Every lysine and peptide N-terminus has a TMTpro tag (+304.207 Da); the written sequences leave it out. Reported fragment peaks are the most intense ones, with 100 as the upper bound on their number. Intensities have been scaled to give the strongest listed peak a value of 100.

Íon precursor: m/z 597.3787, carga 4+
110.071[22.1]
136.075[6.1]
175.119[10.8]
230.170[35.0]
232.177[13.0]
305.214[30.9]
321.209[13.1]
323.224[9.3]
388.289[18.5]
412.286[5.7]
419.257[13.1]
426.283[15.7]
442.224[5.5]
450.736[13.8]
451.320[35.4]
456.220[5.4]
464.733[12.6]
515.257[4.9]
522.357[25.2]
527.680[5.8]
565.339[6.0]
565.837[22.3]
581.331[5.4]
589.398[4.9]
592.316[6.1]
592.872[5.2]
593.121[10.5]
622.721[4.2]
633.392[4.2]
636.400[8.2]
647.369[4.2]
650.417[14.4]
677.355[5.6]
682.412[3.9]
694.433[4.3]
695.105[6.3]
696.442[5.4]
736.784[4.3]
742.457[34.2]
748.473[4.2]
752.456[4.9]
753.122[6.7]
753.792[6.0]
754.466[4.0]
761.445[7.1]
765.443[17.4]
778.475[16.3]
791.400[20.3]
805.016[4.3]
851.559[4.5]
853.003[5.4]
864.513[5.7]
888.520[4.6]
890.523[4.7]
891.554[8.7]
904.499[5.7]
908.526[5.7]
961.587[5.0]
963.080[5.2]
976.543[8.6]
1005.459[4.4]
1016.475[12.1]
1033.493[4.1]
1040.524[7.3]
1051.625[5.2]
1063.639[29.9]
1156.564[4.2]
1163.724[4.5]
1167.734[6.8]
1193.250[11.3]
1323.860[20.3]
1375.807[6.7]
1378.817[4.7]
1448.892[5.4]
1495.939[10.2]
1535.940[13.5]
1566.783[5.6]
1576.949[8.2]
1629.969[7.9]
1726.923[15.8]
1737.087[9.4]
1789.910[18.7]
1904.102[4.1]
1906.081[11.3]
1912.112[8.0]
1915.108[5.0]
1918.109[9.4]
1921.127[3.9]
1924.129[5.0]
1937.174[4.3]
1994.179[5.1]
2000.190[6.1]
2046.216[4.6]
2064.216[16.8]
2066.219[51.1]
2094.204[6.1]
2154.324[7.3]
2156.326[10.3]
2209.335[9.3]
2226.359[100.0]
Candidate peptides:
1. NKPDKLQQAK [70%]
2. NKPDKIQQAK [30%]
Annotation for the first candidate:
intact tag	305.214
b1	419.257
b2 2+	426.283
y1	451.320
y2	522.357
precursor-H2O 4+	592.872
precursor-NH3 4+	593.121
y3-NH3	633.392
y3	650.417
b5 2+	748.473
y4-NH3	761.445
y4	778.475
b6 2+	805.016
b2	851.559
y5	891.554
b4	1063.639
y6	1323.860
b5	1495.939
y8	1535.940
b7	1737.087

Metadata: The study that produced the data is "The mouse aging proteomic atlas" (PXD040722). The sample material stems from Mus musculus. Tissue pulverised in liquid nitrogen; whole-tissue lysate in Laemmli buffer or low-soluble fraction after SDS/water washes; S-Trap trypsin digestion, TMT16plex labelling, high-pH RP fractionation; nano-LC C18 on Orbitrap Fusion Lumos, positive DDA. Recorded for this sample: strain: C57BL/6J; genotype: wild type; mixed in run: ages 6, 15, 24 and 30 months. The proteins were cleaved with trypsin. For these measurements the instrument was Orbitrap Fusion Lumos.